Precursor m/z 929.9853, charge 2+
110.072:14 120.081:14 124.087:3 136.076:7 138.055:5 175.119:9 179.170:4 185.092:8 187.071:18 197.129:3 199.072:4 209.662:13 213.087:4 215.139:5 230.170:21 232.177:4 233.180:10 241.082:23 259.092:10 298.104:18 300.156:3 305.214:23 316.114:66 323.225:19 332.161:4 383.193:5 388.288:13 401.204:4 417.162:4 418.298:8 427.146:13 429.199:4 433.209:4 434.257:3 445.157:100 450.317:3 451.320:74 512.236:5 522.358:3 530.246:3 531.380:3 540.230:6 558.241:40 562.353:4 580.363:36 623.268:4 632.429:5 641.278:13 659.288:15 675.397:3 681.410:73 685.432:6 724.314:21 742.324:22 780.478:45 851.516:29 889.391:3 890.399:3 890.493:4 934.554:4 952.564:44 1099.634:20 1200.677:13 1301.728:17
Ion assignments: 120.081 [Imm-F], 187.071 [int(EG)], 197.129 [int(IT-H2O)], 215.139 [int(IT)], 241.082 [b2-H2O+], 259.092 [b2+], 298.104 [b3-H2O+], 300.156 [int(GEI)], 305.214 [tag ion], 316.114 [b3+], 401.204 [int(GEIT)], 417.162 [a4+], 427.146 [b4-H2O+], 429.199 [int(EGEI)], 445.157 [b4+], 451.320 [y1+], 530.246 [a5+], 540.230 [b5-H2O+], 558.241 [b5+], 562.353 [y2-H2O+], 580.363 [y2+], 641.278 [b6-H2O+], 659.288 [b6+], 681.410 [y3+], 742.324 [b7-H2O+], 780.478 [y4+], 851.516 [y5+], 889.391 [b8-H2O+], 934.554 [y6-H2O+], 952.564 [y6+], 1099.634 [y7+], 1200.677 [y8+], 1301.728 [y9+]
Best hit: [+42.0106]-SEGEITTFTAVTEK[+304.2071]
Reliability: 0.99
Modified residues: acetylation on the N-terminus and a TMTpro tag on K14; Theoretical neutral mass: 1857.9532 Da; Mass error: +1.5 ppm; Explained intensity: 78%; Bonds covered: 12 of 13; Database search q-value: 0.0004; Order taken from the database: S1-E2

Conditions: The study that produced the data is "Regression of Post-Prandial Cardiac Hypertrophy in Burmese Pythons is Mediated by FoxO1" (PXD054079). Organism(s): Python bivittatus. Experimental condition: material: heart ventricle tissue; mixed: pooled feeding timepoints (TMT multiplex). Protein digestion was performed with trypsin. Instrument: Q Exactive HF-X. The peak lists were processed by MaxQuant, which moves fragments of known charge to their 1+ m/z.